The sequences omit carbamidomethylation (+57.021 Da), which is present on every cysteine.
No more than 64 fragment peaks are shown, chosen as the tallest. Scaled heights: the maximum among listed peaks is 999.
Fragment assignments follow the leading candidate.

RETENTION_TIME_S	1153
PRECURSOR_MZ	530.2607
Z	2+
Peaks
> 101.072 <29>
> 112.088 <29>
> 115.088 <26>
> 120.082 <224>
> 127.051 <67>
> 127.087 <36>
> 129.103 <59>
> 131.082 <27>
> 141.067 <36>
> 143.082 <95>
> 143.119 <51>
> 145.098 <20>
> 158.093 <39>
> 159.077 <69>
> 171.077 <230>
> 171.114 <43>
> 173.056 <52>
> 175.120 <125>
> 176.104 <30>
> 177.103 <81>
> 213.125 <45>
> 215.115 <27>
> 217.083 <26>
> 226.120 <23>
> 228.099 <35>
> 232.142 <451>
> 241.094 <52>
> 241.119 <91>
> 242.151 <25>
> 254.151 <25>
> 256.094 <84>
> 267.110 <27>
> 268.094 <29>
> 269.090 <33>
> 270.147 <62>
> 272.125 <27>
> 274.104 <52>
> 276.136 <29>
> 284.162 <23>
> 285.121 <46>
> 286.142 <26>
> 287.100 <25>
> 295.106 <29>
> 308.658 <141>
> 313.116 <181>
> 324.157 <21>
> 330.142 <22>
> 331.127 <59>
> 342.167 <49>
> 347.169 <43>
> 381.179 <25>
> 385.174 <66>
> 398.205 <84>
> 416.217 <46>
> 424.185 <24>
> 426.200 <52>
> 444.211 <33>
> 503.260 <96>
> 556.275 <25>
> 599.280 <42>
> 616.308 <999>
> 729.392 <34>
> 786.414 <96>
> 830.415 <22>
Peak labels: 101.072 -> immonium Q, 112.088 -> immonium R-NH3, 131.082 -> a(2), 141.067 -> b(2)-H2O, 158.093 -> y(1)-NH3, 159.077 -> b(2), 175.120 -> y(1), 256.094 -> b(3)-H2O, 274.104 -> b(3), 286.142 -> int DAV, 308.658 -> y(5)^2+, 416.217 -> a(5), 426.200 -> b(5)-H2O, 444.211 -> b(5), 599.280 -> y(5)-NH3, 616.308 -> y(5), 786.414 -> y(7)
Candidate peptides:
1. ASDAVQSEPR (80%)
2. something else (20%)

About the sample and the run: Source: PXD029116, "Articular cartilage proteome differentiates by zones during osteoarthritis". Organism of origin: Homo sapiens. Experimental condition: material: articular cartilage; extract: deep zone. The enzyme used for digestion was trypsin. Measurements were performed with Q Exactive as the instrument.